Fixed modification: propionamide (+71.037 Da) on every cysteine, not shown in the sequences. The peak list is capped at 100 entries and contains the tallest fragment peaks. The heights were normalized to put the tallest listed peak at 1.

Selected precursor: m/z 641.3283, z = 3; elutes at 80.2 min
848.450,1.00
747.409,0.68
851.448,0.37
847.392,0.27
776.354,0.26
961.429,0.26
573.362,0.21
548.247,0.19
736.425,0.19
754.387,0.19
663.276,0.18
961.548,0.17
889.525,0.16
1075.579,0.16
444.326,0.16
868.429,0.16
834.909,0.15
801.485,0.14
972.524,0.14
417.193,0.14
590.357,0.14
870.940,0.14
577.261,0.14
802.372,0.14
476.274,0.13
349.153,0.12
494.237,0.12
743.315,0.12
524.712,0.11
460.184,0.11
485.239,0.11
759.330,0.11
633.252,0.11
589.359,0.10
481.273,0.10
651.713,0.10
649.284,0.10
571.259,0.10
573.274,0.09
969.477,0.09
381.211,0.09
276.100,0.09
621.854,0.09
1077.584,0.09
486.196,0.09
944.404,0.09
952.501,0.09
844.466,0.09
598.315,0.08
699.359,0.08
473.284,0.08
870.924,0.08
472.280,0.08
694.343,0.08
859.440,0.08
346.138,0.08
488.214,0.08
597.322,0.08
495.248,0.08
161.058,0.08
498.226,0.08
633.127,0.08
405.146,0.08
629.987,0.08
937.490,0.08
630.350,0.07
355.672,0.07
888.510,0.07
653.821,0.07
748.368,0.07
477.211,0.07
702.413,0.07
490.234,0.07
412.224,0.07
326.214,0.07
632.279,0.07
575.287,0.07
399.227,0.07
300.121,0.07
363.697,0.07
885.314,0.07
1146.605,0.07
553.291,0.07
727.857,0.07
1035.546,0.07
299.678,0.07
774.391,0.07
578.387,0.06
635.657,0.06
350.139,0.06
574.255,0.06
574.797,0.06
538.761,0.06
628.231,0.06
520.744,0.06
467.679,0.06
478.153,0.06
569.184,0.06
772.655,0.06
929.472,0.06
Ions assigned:
444.326 y4
573.362 y5
747.409 y6
848.450 y7
961.548 y8
481.273 y8++
1075.579 y9
1146.605 y10
630.350 y11++
349.153 b3
477.211 b4
548.247 b5
663.276 b6
776.354 b7
847.392 b8
961.429 b9
460.184 b4-NH3
759.330 b7-NH3
944.404 b9-NH3
748.368 a7
635.657 prec-NH3+++
405.146 int. TCE
488.214 int. CEIA
Ranked matches: {"ANYQADLANITCEIAIK": 0.99}
Formula: C83H136N22O28S
Explained intensity: 39%
Observed mass: 1920.963 Da
Residues the ladder does not order: A1-Y3, I14-K17
Likely also present: LNEHFLNTTDFLDTIK, 3+, precursor 640.99. Ions: y4 476.274, b4 494.237, y5 589.359, y6 736.425, b6 754.387, y7 851.448, b7 868.429, y8 952.501, b8 969.477

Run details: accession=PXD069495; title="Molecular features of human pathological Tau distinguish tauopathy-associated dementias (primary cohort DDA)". The sample is from Homo sapiens. Sample conditions: material: cerebral cortex; clinical group: chronic traumatic encephalopathy; extract: sarkosyl-insoluble fraction. Digestion protease: trypsin. The mass spectrometer used for acquisition was timsTOF Pro.